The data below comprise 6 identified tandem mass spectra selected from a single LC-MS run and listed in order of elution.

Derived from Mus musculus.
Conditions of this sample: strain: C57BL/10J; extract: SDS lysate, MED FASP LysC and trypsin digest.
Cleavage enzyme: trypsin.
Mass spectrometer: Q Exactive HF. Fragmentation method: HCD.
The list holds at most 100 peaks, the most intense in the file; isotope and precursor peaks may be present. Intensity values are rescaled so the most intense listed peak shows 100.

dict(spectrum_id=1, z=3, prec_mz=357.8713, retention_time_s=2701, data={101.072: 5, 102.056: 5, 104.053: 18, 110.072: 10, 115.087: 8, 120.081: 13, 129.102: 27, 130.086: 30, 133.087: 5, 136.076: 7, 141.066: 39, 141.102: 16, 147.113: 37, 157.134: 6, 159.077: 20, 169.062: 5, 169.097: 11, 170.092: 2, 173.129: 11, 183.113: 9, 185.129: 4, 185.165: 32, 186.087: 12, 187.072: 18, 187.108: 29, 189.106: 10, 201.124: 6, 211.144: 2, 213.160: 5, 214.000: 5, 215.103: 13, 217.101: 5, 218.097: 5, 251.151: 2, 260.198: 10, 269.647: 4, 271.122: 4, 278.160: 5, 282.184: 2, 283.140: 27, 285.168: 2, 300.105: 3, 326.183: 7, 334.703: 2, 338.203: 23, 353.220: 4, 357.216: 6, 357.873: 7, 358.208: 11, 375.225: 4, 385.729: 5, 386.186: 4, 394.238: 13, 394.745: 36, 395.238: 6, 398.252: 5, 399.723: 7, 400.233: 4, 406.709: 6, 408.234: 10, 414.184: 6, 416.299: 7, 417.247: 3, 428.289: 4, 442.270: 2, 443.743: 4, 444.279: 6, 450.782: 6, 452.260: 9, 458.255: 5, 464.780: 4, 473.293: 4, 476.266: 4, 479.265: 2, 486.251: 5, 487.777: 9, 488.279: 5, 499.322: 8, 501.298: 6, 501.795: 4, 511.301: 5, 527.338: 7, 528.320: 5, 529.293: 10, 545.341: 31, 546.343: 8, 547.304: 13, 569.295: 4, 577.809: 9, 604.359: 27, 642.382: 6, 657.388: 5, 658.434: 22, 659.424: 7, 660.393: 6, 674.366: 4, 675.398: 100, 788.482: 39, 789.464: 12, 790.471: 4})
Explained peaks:
| m/z | ion |
|---|---|
| 102.06 | E immonium |
| 129.10 | y1-18 |
| 130.09 | y1-17 |
| 141.10 | a2 |
| 147.11 | y1 |
| 169.10 | b2 |
| 260.20 | y2 |
| 338.20 | y6^2 |
| 357.87 | prec^3 |
| 394.75 | y7^2 |
| 406.71 | b8^2 |
| 443.74 | y8-17^2 |
| 452.26 | y8^2 |
| 529.29 | y5-18 |
| 547.30 | y5 |
| 657.39 | y6-18 |
| 675.40 | y6 |
| 788.48 | y7 |
Best candidate: APDLKGETLK
Confidence: 90%
Mods: none; Calculated mass: 1070.5972 Da; Precursor error: -4.8 ppm; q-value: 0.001

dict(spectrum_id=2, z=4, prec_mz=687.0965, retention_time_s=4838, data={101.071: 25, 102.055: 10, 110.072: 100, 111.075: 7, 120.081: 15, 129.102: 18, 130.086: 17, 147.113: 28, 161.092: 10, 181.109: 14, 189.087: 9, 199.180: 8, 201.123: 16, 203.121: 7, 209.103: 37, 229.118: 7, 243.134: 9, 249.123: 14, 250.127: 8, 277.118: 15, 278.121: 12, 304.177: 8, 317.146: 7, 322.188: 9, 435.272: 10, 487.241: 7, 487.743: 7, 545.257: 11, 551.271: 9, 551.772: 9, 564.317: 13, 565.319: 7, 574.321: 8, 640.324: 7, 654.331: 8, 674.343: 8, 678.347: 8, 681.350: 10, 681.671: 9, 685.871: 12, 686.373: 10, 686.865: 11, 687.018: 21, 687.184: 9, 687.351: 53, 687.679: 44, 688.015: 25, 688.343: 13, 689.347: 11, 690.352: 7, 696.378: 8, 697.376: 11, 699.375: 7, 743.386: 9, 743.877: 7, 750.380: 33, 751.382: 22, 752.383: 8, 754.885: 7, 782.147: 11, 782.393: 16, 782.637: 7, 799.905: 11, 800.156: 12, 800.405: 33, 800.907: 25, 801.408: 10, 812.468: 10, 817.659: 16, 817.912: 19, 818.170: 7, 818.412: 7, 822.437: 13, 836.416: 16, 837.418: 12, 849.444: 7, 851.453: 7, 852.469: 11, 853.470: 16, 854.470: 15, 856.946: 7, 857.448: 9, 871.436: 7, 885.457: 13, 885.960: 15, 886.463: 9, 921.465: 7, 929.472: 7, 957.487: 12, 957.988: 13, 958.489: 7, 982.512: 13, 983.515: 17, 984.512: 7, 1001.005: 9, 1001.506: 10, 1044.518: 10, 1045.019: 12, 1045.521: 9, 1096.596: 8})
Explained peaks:
| m/z | ion |
|---|---|
| 101.07 | Q immonium |
| 102.06 | E immonium |
| 110.07 | H immonium |
| 111.08 | H immonium 13C |
| 120.08 | F immonium |
| 129.10 | y1-18 |
| 130.09 | y1-17 |
| 147.11 | y1 |
| 161.09 | a2 |
| 189.09 | b2 |
| 201.12 | y2-17 |
| 317.15 | b3 |
| 545.26 | b5 |
| 743.39 | y12^2 |
| 800.41 | y13^2 |
| 800.91 | y13^2 13C |
| 801.41 | y13^2 13C2 |
| 856.95 | y14^2 |
| 857.45 | y14^2 13C |
| 885.46 | y15^2 |
| 885.96 | y15^2 13C |
| 886.46 | y15^2 13C2 |
| 957.49 | y17^2 |
| 957.99 | y17^2 13C |
| 958.49 | y17^2 13C2 |
| 1001.01 | y18^2 |
| 1001.51 | y18^2 13C |
| 1044.52 | y19^2 |
| 1045.02 | y19^2 13C |
| 1045.52 | y19^2 13C2 |
Best candidate: TSQIDISSGSGLNDGQWHEVRFLAK
Confidence: 99%
Mods: none; Calculated mass: 2744.3518 Da; Precursor error: +1.9 ppm; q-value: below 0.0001

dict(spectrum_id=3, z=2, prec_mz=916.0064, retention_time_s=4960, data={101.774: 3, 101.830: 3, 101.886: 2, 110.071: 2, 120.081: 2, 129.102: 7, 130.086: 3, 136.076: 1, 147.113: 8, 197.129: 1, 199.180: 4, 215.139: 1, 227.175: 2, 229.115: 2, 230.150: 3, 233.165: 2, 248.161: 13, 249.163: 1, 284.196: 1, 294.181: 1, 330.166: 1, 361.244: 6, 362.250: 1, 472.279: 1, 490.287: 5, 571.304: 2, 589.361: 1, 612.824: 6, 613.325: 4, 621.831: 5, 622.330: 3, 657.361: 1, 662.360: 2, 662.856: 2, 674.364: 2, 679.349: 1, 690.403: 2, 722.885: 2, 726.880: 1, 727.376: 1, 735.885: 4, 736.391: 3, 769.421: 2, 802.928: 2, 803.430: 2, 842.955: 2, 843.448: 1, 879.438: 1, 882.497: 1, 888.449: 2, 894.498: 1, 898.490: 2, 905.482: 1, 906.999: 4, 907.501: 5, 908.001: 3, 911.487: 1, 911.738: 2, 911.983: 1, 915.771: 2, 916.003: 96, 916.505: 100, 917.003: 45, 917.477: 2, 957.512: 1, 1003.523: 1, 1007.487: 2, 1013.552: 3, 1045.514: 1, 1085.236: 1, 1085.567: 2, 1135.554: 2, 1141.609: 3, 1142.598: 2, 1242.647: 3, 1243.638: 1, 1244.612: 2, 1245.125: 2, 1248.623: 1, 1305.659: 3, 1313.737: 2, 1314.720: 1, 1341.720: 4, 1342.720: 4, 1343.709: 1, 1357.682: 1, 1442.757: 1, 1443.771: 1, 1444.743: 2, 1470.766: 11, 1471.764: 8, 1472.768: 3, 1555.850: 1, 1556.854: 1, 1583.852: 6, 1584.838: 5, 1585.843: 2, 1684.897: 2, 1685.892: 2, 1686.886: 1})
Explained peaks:
| m/z | ion |
|---|---|
| 129.10 | y1-18 |
| 130.09 | y1-17 |
| 147.11 | y1 |
| 197.13 | int IT-18 |
| 199.18 | a2 |
| 215.14 | int IT |
| 227.18 | b2 |
| 230.15 | y2-18 |
| 248.16 | y2 |
| 249.16 | y2 13C |
| 284.20 | b3 |
| 330.17 | int TVE |
| 361.24 | y3 |
| 362.25 | y3 13C |
| 472.28 | y4-18 |
| 490.29 | y4 |
| 571.30 | b10^2 |
| 589.36 | y5 |
| 612.82 | b11-18^2 |
| 613.33 | b11-18^2 13C |
| 621.83 | b11^2 |
| 622.33 | b11^2 13C |
| 662.36 | b12-18^2 |
| 662.86 | b12-18^2 13C |
| 674.36 | y11^2 |
| 690.40 | y6 |
| 726.88 | b13-18^2 |
| 727.38 | b13-18^2 13C |
| 735.89 | b13^2 |
| 736.39 | b13^2 13C |
| 769.42 | b7 |
| 802.93 | y14^2 |
| 803.43 | y14^2 13C |
| 842.96 | b15^2 |
| 882.50 | b8 |
| 907.00 | prec-18^2 |
| 907.50 | prec-17^2 |
| 908.00 | prec-17^2 13C |
| 916.00 | prec^2 |
| 916.51 | prec^2 13C |
| 917.00 | prec^2 13C2 |
| 1013.55 | b9 |
| 1141.61 | b10 |
| 1242.65 | b11 |
| 1341.72 | b12 |
| 1342.72 | b12 13C |
| 1470.77 | b13 |
| 1471.76 | b13 13C |
| 1472.77 | b13 13C2 |
| 1555.85 | a14 |
| 1556.85 | a14 13C |
| 1583.85 | b14 |
| 1684.90 | b15 |
| 1685.89 | b15 13C |
| 1686.89 | b15 13C2 |
Best candidate: LLGAEERIMQTVEITK
Confidence: 99%
Mods: none; Calculated mass: 1829.9921 Da; Precursor error: +3.4 ppm; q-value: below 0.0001

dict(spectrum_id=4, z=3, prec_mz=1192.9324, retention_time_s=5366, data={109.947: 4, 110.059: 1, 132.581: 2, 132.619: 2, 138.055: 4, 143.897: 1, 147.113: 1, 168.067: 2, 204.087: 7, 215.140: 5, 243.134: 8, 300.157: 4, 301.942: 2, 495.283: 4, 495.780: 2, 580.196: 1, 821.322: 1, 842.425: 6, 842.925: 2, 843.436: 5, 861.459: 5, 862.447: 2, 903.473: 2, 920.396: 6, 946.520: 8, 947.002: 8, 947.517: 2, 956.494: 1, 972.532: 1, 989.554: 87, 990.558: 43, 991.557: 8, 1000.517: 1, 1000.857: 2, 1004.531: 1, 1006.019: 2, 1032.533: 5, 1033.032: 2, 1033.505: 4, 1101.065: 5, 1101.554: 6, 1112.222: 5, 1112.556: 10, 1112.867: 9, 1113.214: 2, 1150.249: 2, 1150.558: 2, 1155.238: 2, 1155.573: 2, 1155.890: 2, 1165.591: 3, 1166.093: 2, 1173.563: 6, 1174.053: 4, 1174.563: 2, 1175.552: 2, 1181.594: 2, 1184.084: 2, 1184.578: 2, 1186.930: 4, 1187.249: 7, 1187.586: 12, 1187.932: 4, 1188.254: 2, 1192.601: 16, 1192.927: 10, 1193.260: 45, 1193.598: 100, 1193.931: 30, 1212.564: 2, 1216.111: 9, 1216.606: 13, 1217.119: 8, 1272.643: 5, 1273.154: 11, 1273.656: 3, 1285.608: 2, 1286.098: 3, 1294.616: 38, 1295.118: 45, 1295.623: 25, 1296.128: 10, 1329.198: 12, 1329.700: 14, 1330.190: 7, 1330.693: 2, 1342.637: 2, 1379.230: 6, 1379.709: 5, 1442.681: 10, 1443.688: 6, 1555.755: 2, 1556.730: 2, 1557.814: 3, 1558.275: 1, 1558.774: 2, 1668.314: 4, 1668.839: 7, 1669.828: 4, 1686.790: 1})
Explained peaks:
| m/z | ion |
|---|---|
| 147.11 | y1 |
| 215.14 | a2 |
| 243.13 | b2 |
| 300.16 | b3 |
| 495.28 | y8^2 |
| 495.78 | y8^2 13C |
| 821.32 | b7 |
| 861.46 | y14^2 |
| 920.40 | b8 |
| 946.52 | y16^2 |
| 972.53 | y8-17 |
| 989.55 | y8 |
| 990.56 | y8 13C |
| 991.56 | y8 13C2 |
| 1032.53 | y18^2 |
| 1033.03 | y18^2 13C |
| 1101.07 | y19^2 |
| 1112.22 | y29^3 |
| 1112.56 | y29^3 13C |
| 1155.24 | y30^3 |
| 1155.57 | y30^3 13C |
| 1165.59 | y20^2 |
| 1166.09 | y20^2 13C |
| 1186.93 | prec-18^3 |
| 1187.25 | prec-17^3 |
| 1187.59 | prec-17^3 13C |
| 1192.93 | prec^3 |
| 1216.11 | y21^2 |
| 1216.61 | y21^2 13C |
| 1272.64 | y22^2 |
| 1273.15 | y22^2 13C |
| 1273.66 | y22^2 13C2 |
| 1285.61 | b23-18^2 |
| 1294.62 | b23^2 |
| 1295.12 | b23^2 13C |
| 1295.62 | b23^2 13C2 |
| 1296.13 | b23^2 13C3 |
| 1329.20 | y23^2 |
| 1329.70 | y23^2 13C |
| 1330.19 | y23^2 13C2 |
| 1330.69 | y23^2 13C3 |
Best candidate: IEGYDDQVLITEHGDLGNSRFLDPRNQISFK
Confidence: 99%
Mods: none; Calculated mass: 3575.7645 Da; Precursor error: +3.0 ppm; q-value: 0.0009

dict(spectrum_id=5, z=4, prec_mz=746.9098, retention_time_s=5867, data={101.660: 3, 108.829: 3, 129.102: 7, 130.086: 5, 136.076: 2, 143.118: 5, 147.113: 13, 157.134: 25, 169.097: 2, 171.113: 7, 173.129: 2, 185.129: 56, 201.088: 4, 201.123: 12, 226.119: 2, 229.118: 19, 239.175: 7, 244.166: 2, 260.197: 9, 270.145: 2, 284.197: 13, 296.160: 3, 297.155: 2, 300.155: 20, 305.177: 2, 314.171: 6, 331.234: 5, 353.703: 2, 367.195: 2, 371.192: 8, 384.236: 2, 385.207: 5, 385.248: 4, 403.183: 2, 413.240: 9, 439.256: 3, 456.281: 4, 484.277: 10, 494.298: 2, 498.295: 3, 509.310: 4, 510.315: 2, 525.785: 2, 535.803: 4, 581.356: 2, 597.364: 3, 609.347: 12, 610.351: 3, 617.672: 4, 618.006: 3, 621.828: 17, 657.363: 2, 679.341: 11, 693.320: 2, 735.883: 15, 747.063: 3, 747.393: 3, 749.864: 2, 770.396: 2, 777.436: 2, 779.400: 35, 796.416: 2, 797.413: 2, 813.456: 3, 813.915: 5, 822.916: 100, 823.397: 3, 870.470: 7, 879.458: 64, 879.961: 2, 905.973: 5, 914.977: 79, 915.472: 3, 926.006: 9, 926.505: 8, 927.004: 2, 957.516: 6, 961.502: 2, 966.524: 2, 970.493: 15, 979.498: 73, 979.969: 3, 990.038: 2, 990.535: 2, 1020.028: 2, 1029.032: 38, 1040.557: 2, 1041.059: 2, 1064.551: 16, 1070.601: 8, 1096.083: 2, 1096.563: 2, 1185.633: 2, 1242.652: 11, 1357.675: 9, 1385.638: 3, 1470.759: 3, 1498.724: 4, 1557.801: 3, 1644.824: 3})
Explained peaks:
| m/z | ion |
|---|---|
| 129.10 | y1-18 |
| 130.09 | y1-17 |
| 136.08 | Y immonium |
| 147.11 | y1 |
| 260.20 | y2 |
| 305.18 | b6^2 |
| 353.70 | b7^2 |
| 384.24 | b4 |
| 581.36 | a6 |
| 609.35 | b6 |
| 610.35 | b6 13C |
| 617.67 | y16^3 |
| 618.01 | y16^3 13C |
| 777.44 | b8 |
| 813.46 | y14^2 |
| 926.01 | y16^2 |
| 926.51 | y16^2 13C |
| 927.00 | y16^2 13C2 |
| 990.04 | y18^2 |
| 990.54 | y18^2 13C |
| 1040.56 | y19^2 |
| 1041.06 | y19^2 13C |
| 1096.08 | y20-17^2 |
Best candidate: RVAGPQPAQTGAPQGSLGEYLFERLTLK
Confidence: 90%
Mods: none; Calculated mass: 2983.5880 Da; Precursor error: +7.4 ppm; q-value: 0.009
Further peaks fit a co-eluting peptide: LAVEALSSLDGDLSGRYYALK, charge 3, m/z 747.73; its peaks: b2 185.13, b3 284.20, y3 331.23, b4 413.24, b5 484.28, y4 494.30, b6 597.36, y5 657.36, y8 957.52, y9 1070.60, y10 1185.63, y11 1242.65, y12 1357.68, y13 1470.76, y14 1557.80, y15 1644.82

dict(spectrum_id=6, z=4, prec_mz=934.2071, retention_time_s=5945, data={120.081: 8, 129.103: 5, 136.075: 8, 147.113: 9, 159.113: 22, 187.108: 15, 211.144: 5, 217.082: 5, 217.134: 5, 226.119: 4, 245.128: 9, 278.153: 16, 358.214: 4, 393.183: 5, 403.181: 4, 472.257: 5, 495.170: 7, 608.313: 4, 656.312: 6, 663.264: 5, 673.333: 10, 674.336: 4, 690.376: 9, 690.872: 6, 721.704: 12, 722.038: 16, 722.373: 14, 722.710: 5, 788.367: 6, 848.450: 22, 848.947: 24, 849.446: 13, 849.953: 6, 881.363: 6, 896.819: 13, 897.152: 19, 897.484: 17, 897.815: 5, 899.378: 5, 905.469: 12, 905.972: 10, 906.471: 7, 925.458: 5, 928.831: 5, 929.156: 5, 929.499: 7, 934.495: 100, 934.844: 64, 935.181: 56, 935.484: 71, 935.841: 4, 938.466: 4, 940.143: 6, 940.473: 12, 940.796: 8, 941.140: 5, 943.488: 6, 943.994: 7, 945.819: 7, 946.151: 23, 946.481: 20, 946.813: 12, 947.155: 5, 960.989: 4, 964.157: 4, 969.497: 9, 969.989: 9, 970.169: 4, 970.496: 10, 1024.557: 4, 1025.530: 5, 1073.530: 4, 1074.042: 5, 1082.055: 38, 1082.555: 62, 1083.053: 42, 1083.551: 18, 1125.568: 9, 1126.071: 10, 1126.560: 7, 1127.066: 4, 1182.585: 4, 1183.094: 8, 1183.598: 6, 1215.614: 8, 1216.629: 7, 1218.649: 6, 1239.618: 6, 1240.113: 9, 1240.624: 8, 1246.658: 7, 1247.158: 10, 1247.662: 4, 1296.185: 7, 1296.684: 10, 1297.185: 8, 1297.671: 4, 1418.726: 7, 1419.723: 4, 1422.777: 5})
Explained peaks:
| m/z | ion |
|---|---|
| 120.08 | F immonium |
| 129.10 | y1-18 |
| 136.08 | Y immonium |
| 147.11 | y1 |
| 159.11 | a2 |
| 187.11 | b2 |
| 211.14 | int LP |
| 217.08 | int TD |
| 217.13 | int PF-28 |
| 226.12 | int PQ |
| 245.13 | int PF |
| 278.15 | y2 |
| 358.21 | int PFL |
| 393.18 | y3 |
| 403.18 | b4 |
| 472.26 | int PFLN |
| 495.17 | int TDYD |
| 608.31 | y10^2 |
| 663.26 | b6-18 |
| 673.33 | int PFLNNS |
| 674.34 | int PFLNNS 13C |
| 721.70 | y19^3 |
| 722.04 | y19^3 13C |
| 722.37 | y19^3 13C2 |
| 722.71 | y19^3 13C3 |
| 848.45 | y15^2 |
| 848.95 | y15^2 13C |
| 849.45 | y15^2 13C2 |
| 849.95 | y15^2 13C3 |
| 881.36 | b8-18 |
| 899.38 | b8 |
| 905.47 | y16^2 |
| 905.97 | y16^2 13C |
| 906.47 | y16^2 13C2 |
| 945.82 | y25^3 |
| 960.99 | y17-17^2 |
| 969.50 | y17^2 |
| 1073.53 | y19-17^2 |
| 1082.06 | y19^2 |
| 1082.56 | y19^2 13C |
| 1083.05 | y19^2 13C2 |
| 1083.55 | y19^2 13C3 |
| 1125.57 | y20^2 |
| 1126.07 | y20^2 13C |
| 1182.59 | y21^2 |
| 1183.09 | y21^2 13C |
| 1183.60 | y21^2 13C2 |
| 1215.61 | y10 |
| 1239.62 | y22^2 |
| 1240.11 | y22^2 13C |
| 1240.62 | y22^2 13C2 |
Best candidate: SVTDYDFAPFLNNSPQQNPAAQLPARQQEIDMK
Confidence: 99%
Mods: none; Calculated mass: 3732.7842 Da; Precursor error: +4.0 ppm; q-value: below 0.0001